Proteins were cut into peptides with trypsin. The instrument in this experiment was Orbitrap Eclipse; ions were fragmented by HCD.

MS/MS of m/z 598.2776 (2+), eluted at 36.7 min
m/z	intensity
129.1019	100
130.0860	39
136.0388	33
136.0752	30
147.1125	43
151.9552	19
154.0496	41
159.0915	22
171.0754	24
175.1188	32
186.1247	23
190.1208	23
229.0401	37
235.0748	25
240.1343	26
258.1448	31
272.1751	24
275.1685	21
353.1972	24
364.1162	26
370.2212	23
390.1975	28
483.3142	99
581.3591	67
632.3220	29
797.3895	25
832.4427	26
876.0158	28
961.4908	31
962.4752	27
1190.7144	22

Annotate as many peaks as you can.
y1 +K 147.11; y2 +Q 275.17; y3 +D 390.20; y5 +EI 632.32; y7 +SI 832.44; y8 +E 961.49; b2 +SM(+15.99) 235.07; b3 +E 364.12; y1-H2O 129.10; y1-NH3 130.09; y2-NH3 258.14; b2-CH4SO 171.08

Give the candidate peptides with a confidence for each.
SM(+15.99)ESIEIDQK [almost certain]

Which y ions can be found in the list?
y1, y2, y3, y5, y7 and y8.

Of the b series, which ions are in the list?
b2 and b3.

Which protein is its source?
Dual specificity mitogen-activated protein kinase kinase 7 (MAP2K7, O14733), residues 86 to 95.